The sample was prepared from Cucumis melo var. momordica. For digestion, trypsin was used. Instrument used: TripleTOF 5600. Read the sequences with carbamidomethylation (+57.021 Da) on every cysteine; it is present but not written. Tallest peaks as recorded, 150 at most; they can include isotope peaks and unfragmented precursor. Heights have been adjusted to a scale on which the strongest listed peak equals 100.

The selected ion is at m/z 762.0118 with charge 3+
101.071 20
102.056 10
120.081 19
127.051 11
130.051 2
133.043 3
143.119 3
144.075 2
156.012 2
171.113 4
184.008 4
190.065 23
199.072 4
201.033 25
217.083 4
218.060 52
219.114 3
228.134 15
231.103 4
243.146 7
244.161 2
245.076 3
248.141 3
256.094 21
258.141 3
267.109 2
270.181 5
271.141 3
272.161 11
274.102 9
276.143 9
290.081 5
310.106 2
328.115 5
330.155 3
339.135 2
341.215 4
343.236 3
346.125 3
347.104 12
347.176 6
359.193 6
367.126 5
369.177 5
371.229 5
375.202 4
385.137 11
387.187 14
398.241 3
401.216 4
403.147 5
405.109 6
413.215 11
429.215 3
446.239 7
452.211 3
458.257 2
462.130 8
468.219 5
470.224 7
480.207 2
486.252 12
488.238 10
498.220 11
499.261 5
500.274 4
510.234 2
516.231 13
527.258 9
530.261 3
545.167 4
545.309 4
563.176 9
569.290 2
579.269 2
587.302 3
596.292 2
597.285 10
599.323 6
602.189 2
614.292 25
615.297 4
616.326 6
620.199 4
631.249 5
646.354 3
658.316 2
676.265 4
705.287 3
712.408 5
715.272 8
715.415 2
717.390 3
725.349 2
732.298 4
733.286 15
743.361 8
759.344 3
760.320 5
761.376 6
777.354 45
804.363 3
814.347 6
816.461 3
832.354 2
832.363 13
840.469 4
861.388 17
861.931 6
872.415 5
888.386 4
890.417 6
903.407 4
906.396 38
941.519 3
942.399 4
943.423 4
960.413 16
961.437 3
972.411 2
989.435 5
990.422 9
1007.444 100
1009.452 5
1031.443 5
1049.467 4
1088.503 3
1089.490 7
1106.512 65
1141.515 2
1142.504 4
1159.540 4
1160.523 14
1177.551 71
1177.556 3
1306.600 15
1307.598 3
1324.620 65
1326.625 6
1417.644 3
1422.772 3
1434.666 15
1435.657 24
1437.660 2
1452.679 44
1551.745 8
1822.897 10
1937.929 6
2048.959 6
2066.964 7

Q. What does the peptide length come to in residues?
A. The peptide has 20 residues.

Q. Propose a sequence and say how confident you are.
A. GCEDTGLVQFAVTEYSNHEK
ID confidence: 0.99

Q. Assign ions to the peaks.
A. 413.215 is y(3); 527.258 is y(4); 614.292 is y(5); 777.354 is y(6); 906.396 is y(7); 1007.444 is y(8); 1106.512 is y(9); 1177.551 is y(10); 1324.620 is y(11); 1452.679 is y(12); 1551.745 is y(13); 1822.897 is y(16); 1937.929 is y(17); 2066.964 is y(18); 218.060 is b(2); 347.104 is b(3); 462.130 is b(4); 563.176 is b(5); 620.199 is b(6); 733.286 is b(7); 832.354 is b(8); 960.413 is b(9); 510.234 is y(4)-NH3; 759.344 is y(6)-H2O; 760.320 is y(6)-NH3; 888.386 is y(7)-H2O; 989.435 is y(8)-H2O; 990.422 is y(8)-NH3; 1088.503 is y(9)-H2O; 1089.490 is y(9)-NH3; 1159.540 is y(10)-H2O; 1306.600 is y(11)-H2O; 1434.666 is y(12)-H2O; 1435.657 is y(12)-NH3; 2048.959 is y(18)-H2O; 545.167 is b(5)-H2O; 602.189 is b(6)-H2O; 715.272 is b(7)-H2O; 814.347 is b(8)-H2O; 942.399 is b(9)-H2O; 190.065 is a(2); 705.287 is a(7); 804.363 is a(8); 143.119 is internal-GL-CO; 171.113 is internal-GL; 199.072 is internal-DT-H2O; 217.083 is internal-DT; 219.114 is internal-FA; 228.134 is internal-VQ; 245.076 is internal-ED; 256.094 is internal-DTG-H2O; 267.109 is internal-HE; 270.181 is internal-GLV; 272.161 is internal-TGL; 274.102 is internal-DTG; 290.081 is internal-CE; 328.115 is internal-EDT-H2O; 346.125 is internal-EDT; 371.229 is internal-TGLV; 375.202 is internal-VQF; 387.187 is internal-DTGL; 398.241 is internal-GLVQ; 403.147 is internal-EDTG; 405.109 is internal-CED; 446.239 is internal-VQFA; 101.071 is immonium Q; 102.056 is immonium E; 120.081 is immonium F; 133.043 is immonium C(cam); 615.297 is y(5) isotope; 1307.598 is y(11)-H2O isotope

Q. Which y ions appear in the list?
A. y3, y4, y5, y6, y7, y8, y9, y10, y11, y12, y13, y16, y17 and y18.

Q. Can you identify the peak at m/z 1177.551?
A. The signal at m/z 1177.551 is annotated y(10): the last 10 residues (AVTEYSNHEK), charge 1+.

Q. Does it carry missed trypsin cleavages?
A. Missed sites: 0.